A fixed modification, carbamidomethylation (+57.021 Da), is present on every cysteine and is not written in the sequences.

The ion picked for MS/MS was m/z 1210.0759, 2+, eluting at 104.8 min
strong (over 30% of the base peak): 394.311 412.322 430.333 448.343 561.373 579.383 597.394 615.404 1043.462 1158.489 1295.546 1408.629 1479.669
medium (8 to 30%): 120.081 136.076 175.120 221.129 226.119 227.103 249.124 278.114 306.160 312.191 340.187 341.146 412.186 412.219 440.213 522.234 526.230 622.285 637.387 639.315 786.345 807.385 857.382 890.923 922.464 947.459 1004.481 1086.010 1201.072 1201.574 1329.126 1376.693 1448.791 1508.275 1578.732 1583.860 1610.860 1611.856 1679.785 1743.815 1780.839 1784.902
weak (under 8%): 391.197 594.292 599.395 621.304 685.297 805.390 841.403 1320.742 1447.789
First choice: TFYNLTTVALHDWATYSEMR (prob. 0.99)
Chemical formula: C110H159N27O33S | Monoisotopic mass: 2418.1314 Da | Error: +2.4 ppm | Intensity explained: 47% | Protein: WASH complex subunit 4 (WASHC4, Q2M389) | Residues: 736-755 | Taxon: Homo sapiens | Order taken from the database: T1-F2, S17-E18
Matched peaks: 120.081 [imm F] | 136.076 [imm Y] | 175.120 [y1] | 221.129 [a2] | 249.124 [b2] | 278.114 [internal-YN] | 306.160 [y2] | 391.197 [internal-YNL] | 412.186 [b3] | 522.234 [y4] | 526.230 [b4] | 621.304 [b5-H2O] | 622.285 [b5-NH3] | 639.315 [b5] | 685.297 [y5] | 786.345 [y6] | 841.403 [b7] | 857.382 [y7] | 890.923 [y15++] | 922.464 [b8-H2O] | 947.459 [y16++] | 1004.481 [y17++] | 1043.462 [y8] | 1086.010 [y18++] | 1158.489 [y9] | 1201.072 [p-H2O++] | 1201.574 [p-H2O++ isotope] | 1295.546 [y10] | 1376.693 [b12] | 1408.629 [y11] | 1479.669 [y12] | 1578.732 [y13] | 1679.785 [y14] | 1780.839 [y15]

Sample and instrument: The sample under study is from Homo sapiens. Recorded for this sample: material: bladder tissue; method: LC-MS/MS, Q Exactive HF. The protease here was trypsin. The fragmentation method was HCD.